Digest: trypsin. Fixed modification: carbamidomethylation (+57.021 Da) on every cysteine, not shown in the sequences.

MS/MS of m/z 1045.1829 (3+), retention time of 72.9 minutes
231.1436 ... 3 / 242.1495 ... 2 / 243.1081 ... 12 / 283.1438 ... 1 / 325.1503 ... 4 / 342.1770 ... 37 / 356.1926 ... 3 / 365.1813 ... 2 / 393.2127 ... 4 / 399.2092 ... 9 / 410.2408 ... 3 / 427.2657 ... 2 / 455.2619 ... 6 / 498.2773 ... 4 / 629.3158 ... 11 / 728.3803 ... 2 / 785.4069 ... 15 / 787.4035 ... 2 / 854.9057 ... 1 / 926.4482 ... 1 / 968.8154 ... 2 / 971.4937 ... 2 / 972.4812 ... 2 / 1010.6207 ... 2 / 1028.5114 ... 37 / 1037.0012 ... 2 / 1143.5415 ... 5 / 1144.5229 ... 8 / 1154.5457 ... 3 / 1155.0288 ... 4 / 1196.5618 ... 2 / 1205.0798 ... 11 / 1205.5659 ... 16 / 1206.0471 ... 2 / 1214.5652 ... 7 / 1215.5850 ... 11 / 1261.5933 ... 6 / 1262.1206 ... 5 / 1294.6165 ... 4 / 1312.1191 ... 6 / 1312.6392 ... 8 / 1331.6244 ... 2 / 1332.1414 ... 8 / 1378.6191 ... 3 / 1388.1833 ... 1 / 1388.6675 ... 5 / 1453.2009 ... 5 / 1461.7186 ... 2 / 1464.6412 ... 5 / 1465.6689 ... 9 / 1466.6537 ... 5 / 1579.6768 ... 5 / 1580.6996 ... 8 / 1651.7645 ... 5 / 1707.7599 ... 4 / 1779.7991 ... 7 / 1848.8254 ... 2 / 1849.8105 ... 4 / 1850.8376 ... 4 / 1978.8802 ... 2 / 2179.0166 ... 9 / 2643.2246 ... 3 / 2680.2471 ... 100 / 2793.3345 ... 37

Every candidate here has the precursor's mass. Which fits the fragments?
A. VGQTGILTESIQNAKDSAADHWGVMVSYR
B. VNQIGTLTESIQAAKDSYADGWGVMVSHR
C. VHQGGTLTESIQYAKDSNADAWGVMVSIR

VNQIGTLTESIQAAKDSYADGWGVMVSHR, listed as B.

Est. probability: 0.99
Peak identities: b3-NH3 at 325.1503, b3 at 342.1770, int(NQI) at 356.1926, y7++ at 393.2127, y3 at 399.2092, a4 at 427.2657, b4 at 455.2619, y4 at 498.2773, y5 at 629.3158, y6 at 728.3803, y7 at 785.4069, y8 at 971.4937, y9 at 1028.5114, y19-H2O++ at 1037.0012, y10 at 1143.5415, y11-H2O at 1196.5618, y11 at 1214.5652, y25-NH3++ at 1331.6244, y26-NH3++ at 1388.1833, y13 at 1464.6412, y14 at 1579.6768, y15 at 1707.7599